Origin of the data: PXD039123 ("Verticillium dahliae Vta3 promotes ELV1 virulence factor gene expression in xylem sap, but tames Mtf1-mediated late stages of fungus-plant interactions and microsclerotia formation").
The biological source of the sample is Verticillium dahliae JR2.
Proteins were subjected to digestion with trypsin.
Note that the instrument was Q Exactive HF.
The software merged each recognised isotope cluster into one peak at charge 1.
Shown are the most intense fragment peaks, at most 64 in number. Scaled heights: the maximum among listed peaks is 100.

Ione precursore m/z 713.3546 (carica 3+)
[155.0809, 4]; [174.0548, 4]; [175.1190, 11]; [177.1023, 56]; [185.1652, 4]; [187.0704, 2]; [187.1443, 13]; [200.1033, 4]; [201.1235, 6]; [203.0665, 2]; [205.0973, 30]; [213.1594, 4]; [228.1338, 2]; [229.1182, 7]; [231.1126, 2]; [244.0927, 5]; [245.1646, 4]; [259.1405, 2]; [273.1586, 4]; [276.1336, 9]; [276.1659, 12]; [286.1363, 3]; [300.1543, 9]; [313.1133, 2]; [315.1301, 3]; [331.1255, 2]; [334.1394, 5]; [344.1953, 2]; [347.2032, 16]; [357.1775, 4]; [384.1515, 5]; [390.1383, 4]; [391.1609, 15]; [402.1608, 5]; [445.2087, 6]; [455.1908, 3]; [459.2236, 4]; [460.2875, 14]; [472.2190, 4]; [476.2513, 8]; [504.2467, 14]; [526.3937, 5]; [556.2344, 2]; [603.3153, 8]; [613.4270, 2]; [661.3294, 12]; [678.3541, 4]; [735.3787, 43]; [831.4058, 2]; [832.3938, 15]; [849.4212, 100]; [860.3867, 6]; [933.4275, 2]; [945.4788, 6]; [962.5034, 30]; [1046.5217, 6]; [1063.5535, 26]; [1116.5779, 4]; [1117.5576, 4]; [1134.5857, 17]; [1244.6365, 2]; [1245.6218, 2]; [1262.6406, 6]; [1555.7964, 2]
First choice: GFADLVSDAGAATLNGW(+31.99)LATR
Assignment confidence: 0.90
Alternatives: -
Modified residues: dioxidation on W17
Formula: C93H144N26O32
Monoisotopic mass: 2137.0440 Da
Precursor error: -0.9 ppm
Explained intensity: 86%
Organism: Verticillium dahliae
Measured neutral mass: 2137.042 Da
Peak identities:
[155.0809, 4] (?); [174.0548, 4] (?); [175.1190, 11] (y1); [177.1023, 56] (a2); [185.1652, 4] (int. LV-28); [187.0704, 2] (int. AD); [187.1443, 13] (?); [200.1033, 4] (int. AGA); [201.1235, 6] (int. DL-28); [203.0665, 2] (int. SD); [205.0973, 30] (b2); [213.1594, 4] (int. LV); [228.1338, 2] (int. LN); [229.1182, 7] (int. DL); [231.1126, 2] (?); [244.0927, 5] (int. DAG); [245.1646, 4] (?); [259.1405, 2] (y2-17); [273.1586, 4] (?); [276.1336, 9] (b3); [276.1659, 12] (y2); [286.1363, 3] (?); [300.1543, 9] (int. ADL); [313.1133, 2] (?); [315.1301, 3] (int. DAGA); [331.1255, 2] (int. SDAG); [334.1394, 5] (int. FAD); [344.1953, 2] (?); [347.2032, 16] (y3); [357.1775, 4] (?); [384.1515, 5] (?); [390.1383, 4] (int. NGW(+31.99)); [391.1609, 15] (b4); [402.1608, 5] (?); [445.2087, 6] (?); [455.1908, 3] (?); [459.2236, 4] (?); [460.2875, 14] (y4); [472.2190, 4] (?); [476.2513, 8] (a5); [504.2467, 14] (b5); [526.3937, 5] (?); [556.2344, 2] (?); [603.3153, 8] (b6); [613.4270, 2] (?); [661.3294, 12] (y5-17); [678.3541, 4] (y5); [735.3787, 43] (y6); [831.4058, 2] (y7-18); [832.3938, 15] (y7-17); [849.4212, 100] (y7); [860.3867, 6] (?); [933.4275, 2] (b10); [945.4788, 6] (y8-17); [962.5034, 30] (y8); [1046.5217, 6] (y9-17); [1063.5535, 26] (y9); [1116.5779, 4] (y10-18); [1117.5576, 4] (y10-17); [1134.5857, 17] (y10); [1244.6365, 2] (y12-18); [1245.6218, 2] (y12-17); [1262.6406, 6] (y12); [1555.7964, 2] (?)